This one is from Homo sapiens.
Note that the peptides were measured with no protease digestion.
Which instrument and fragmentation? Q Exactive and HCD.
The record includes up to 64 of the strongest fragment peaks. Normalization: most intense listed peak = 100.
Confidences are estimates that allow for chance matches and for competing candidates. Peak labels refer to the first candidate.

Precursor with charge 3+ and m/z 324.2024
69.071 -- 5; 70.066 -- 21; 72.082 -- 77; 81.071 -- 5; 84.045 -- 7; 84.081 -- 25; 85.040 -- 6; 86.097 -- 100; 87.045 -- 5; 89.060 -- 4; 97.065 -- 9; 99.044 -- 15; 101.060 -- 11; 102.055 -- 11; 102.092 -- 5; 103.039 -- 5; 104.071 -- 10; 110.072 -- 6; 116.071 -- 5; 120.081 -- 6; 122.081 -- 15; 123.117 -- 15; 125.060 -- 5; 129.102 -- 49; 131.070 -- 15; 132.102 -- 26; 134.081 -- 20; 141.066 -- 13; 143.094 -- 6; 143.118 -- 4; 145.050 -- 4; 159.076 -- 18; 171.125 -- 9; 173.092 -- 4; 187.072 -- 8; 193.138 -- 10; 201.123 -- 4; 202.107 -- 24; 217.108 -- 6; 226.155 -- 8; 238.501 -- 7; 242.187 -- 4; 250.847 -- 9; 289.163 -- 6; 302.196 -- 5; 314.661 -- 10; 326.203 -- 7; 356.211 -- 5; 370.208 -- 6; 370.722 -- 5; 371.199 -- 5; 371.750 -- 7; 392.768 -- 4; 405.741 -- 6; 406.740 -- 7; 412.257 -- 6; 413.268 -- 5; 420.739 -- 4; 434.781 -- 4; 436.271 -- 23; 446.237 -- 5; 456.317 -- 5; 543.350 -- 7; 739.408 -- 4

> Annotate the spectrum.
[(132.102, "y(1)"), (456.317, "y(4)"), (543.350, "y(5)"), (392.768, "y(7)^2+"), (187.072, "b(2)"), (370.722, "b(7)^2+"), (159.076, "a(2)"), (412.257, "internal SPKV"), (70.066, "imm. P"), (72.082, "imm. V"), (84.045, "imm. E-18"), (84.081, "imm. K-17"), (86.097, "imm. L/I"), (102.055, "imm. E")]

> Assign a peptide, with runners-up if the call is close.
GELKSPKVL [firm]

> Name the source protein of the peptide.
F-box/WD repeat-containing protein 7 (FBXW7, Q969H0), residues 368 to 376.